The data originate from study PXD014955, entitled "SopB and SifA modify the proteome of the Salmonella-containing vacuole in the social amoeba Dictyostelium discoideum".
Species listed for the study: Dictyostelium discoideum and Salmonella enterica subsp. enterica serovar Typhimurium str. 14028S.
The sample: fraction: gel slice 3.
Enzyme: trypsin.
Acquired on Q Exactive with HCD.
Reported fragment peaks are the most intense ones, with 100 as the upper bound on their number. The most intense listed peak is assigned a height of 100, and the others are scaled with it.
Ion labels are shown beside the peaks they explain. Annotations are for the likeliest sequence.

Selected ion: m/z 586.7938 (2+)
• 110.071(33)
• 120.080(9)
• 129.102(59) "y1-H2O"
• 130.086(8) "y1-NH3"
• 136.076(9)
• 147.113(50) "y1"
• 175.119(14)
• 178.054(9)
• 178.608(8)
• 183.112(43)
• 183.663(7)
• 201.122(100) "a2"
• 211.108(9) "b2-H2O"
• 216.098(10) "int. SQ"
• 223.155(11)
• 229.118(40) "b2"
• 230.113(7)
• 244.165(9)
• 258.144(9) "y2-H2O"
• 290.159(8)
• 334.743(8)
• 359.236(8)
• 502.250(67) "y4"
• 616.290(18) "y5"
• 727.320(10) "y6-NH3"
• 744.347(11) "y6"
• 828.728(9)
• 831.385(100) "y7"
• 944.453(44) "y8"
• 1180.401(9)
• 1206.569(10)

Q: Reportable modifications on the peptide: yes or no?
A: None to report.

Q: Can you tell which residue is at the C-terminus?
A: It is lysine (K).

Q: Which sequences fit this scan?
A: EVISQNPEEK (99%)

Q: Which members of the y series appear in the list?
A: y1, y4, y5, y6, y7 and y8.